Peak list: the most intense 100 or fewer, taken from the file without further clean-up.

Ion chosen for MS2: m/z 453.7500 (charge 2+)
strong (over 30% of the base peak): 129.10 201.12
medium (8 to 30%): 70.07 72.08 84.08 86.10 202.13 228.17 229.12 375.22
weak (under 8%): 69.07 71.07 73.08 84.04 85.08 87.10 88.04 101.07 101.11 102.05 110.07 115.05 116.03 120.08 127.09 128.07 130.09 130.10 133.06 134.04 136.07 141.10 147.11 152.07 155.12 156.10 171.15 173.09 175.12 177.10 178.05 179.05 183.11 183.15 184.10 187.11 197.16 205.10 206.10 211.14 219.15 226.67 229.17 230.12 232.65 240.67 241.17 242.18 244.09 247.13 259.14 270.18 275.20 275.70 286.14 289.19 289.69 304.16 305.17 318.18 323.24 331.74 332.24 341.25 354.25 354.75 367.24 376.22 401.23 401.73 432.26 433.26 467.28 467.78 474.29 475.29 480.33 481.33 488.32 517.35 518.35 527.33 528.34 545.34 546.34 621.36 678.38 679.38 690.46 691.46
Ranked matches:
* DIGFVKLD: firm
PTMs: none; Theoretical neutral mass: 905.4858 Da; Matched intensity: 65%; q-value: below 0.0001
Fragment ions: 134.04 -> y1, 247.13 -> y2, 375.22 -> y3, 474.29 -> y4, 621.36 -> y5, 678.38 -> y6, 229.12 -> b2, 286.14 -> b3, 116.03 -> y1-H2O, 88.04 -> a1, 201.12 -> a2, 177.10 -> internal GF-CO, 205.10 -> internal GF, 228.17 -> internal VK, 242.18 -> internal KL, 304.16 -> internal GFV, 318.18 -> internal IGF, 341.25 -> internal VKL, 432.26 -> internal GFVK, 488.32 -> internal FVKL, 72.08 -> imm V, 84.08 -> imm K-NH3, 86.10 -> imm L/I, 101.11 -> imm K, 120.08 -> imm F, 73.08 -> imm V isotope, 85.08 -> imm K-NH3 isotope, 87.10 -> imm L/I isotope, 202.13 -> a2 isotope, 206.10 -> internal GF isotope, 229.17 -> internal VK isotope, 230.12 -> b2 isotope, 305.17 -> internal GFV isotope, 376.22 -> y3 isotope, 433.26 -> internal GFVK isotope, 475.29 -> y4 isotope, 679.38 -> y6 isotope

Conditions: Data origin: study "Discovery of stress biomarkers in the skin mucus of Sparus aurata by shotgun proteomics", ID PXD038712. Sample source (organism): Sparus aurata. Sample conditions: material: skin mucus; treatment: hypoxia. The enzyme used for digestion was trypsin. MS instrument: Q Exactive.